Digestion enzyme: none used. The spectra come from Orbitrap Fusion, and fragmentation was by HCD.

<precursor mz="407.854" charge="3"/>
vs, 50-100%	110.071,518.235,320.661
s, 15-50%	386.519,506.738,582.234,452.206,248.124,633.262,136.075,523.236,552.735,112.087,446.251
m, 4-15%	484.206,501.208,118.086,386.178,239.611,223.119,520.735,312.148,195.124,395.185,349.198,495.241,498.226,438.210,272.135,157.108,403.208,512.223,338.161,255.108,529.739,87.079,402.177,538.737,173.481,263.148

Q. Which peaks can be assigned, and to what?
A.
110.071 Imm-H
518.235 b4-CH4SO
320.661 y5++
386.519 precursor-CH4SO+++
582.234 b4
633.262 b5-CH4SO
136.075 Imm-Y
523.236 internal DRNH
552.735 b8++
112.087 Imm-R-NH3
484.206 b7++
501.208 internal DDRN
118.086 y1
386.178 internal DRN
312.148 y5-NH3++
403.208 b3-CH4SO
402.177 precursor-NH3+++
263.148 y4++

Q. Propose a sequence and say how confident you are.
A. RM[Oxidation]YDDRNHV
P(correct): 0.99

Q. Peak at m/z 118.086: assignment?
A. Ion: y1. m/z: 118.086. Corresponds to the last residue (V), charge 1+.